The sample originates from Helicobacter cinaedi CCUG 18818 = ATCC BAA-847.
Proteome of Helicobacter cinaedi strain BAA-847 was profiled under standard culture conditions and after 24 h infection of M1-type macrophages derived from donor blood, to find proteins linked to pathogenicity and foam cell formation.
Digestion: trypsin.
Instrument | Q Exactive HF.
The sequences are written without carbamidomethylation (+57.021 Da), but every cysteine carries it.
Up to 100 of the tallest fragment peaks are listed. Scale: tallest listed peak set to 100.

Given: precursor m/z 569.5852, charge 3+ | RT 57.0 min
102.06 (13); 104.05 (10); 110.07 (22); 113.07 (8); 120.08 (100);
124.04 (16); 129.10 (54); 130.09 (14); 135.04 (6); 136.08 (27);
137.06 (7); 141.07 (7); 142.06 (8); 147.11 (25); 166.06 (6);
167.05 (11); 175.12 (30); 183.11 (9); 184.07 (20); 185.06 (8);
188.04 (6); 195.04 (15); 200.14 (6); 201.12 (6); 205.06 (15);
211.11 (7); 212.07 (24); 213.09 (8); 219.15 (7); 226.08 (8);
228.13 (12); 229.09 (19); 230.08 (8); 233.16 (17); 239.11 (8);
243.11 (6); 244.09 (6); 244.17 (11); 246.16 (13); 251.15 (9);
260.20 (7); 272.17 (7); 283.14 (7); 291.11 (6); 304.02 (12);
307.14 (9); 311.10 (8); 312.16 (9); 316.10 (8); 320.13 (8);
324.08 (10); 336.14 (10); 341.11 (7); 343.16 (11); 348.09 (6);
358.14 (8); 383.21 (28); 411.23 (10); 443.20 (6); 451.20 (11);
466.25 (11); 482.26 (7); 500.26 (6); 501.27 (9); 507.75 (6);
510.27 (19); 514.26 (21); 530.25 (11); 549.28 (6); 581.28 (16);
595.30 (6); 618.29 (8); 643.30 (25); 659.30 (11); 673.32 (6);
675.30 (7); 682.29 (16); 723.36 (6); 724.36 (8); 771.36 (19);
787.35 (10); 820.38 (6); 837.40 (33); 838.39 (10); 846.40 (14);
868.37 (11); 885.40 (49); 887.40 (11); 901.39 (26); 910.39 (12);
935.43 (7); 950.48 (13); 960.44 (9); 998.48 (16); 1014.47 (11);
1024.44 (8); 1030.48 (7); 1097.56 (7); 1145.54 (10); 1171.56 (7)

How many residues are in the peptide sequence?
Its length is 14 residues.

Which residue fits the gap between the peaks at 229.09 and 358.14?
Here the gap is 129.05, a match for glutamate (E) with its residue mass of 129.04.

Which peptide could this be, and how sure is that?
* NNEGM(+15.99)FINQEMHAR | very likely, 95%

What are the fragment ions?
175.12: y1; 246.16: y2; 383.21: y3; 514.26: y4; 643.30: y5; 771.36: y6; 885.40: y7; 443.20: y7 2+; 998.48: y8; 1145.54: y9; 675.30: y11 2+; 229.09: b2; 358.14: b3; 868.37: y7-NH3; 212.07: b2-NH3; 341.11: b3-NH3; 102.06: imm E; 104.05: imm M; 110.07: imm H; 120.08: imm F

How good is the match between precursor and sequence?
m/z calculated: 569.5840. Resulting error: +2.2 ppm.

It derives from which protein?
PPIC-type PPIASE domain protein (HCCG_01073, A0ABN0BAC2), residues 145 to 158 (other genes whose proteins hold it: 1).

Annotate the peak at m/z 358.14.
The ion b3 accounts for m/z 358.14: the first 3 residues (NNE), charge 1+.

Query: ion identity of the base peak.
At m/z 120.08: imm F, corresponding to the immonium ion of phenylalanine.